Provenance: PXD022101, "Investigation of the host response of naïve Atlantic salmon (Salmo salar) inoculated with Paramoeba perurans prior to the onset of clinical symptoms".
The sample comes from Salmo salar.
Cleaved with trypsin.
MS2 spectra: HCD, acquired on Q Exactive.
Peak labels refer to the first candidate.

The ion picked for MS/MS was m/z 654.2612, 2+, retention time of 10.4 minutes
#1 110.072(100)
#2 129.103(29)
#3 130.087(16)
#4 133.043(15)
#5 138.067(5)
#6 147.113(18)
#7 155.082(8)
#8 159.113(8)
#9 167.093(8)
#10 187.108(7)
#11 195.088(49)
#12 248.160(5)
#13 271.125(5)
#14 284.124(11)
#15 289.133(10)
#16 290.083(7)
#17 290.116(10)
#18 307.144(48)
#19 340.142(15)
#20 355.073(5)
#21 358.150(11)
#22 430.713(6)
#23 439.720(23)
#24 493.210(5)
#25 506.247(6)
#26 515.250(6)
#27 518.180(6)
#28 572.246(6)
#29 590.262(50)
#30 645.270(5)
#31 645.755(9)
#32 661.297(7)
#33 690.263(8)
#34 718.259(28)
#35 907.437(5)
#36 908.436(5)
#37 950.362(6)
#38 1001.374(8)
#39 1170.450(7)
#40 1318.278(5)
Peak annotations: 147.113 y1 +K | 307.144 y2 +C[Carbamidomethyl] | 493.210 y4 +GE | 590.262 y5 +P | 661.297 y6 +A | 950.362 y8 +C[Carbamidomethyl]E | 1170.450 y10 +GY | 195.088 b2 +HG | 358.150 b3 +Y | 518.180 b4 +C[Carbamidomethyl] | 718.259 b6 +EA | 1001.374 b9 +PGE | 129.103 y1-H2O | 130.087 y1-NH3 | 289.133 y2-H2O | 290.116 y2-NH3 | 572.246 y5-H2O | 340.142 b3-H2O | 167.093 a2 | 690.263 a6 | 645.755 precursor-NH3 2+ | 155.082 PG internal | 284.124 PGE internal | 290.083 C[Carbamidomethyl]E internal | 110.072 immonium H | 133.043 immonium C(cam)
Likeliest peptide: HGYC[Carbamidomethyl]EAPGEC[Carbamidomethyl]K (secure, 99%)
Modified residues: carbamidomethylation on C4 and carbamidomethylation on C10; Chemical formula: C53H78N16O19S2; Theoretical neutral mass: 1306.5071 Da; Share of listed intensity explained: 84%; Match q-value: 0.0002; Measured neutral mass: 1306.508 Da